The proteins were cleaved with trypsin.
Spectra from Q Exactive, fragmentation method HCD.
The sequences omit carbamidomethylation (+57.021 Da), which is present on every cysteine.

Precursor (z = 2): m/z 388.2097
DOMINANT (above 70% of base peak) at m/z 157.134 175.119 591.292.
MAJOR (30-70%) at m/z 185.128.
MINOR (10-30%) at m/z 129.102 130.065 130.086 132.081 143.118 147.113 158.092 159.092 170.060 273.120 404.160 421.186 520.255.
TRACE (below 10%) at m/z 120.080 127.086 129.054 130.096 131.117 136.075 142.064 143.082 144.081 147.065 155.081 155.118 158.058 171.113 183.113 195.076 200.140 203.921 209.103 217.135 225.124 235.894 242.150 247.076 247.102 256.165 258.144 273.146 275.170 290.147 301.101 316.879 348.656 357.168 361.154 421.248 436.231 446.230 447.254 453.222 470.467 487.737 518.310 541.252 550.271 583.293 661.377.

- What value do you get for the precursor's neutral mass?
  774.405 Da = 2 × (m/z − 1.00728).

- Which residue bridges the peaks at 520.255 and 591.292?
  Gap 71.037: alanine (A), residue mass 71.037.

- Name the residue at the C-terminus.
  Arginine, symbol R.

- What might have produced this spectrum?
  AIAVMDR [98%]

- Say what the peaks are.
  175.119: y1+, 290.147: y2+, 421.186: y3+, 520.255: y4+, 591.292: y5+, 185.128: b2+, 256.165: b3+, 158.092: y1-NH3+, 273.120: y2-NH3+, 404.160: y3-NH3+, 583.293: b6-H2O+, 157.134: a2+, 143.118: int AV-CO, 171.113: int AV, 247.076: int MD

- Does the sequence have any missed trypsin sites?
  None.

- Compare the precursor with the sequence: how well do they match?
  Since the calculated m/z is 388.2102, the error works out to -1.2 ppm.

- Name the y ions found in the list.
  y1, y2, y3, y4 and y5.

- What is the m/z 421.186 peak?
  The ion observed at m/z 421.186 is y3+. It represents the last 3 residues (MDR), charge 1+.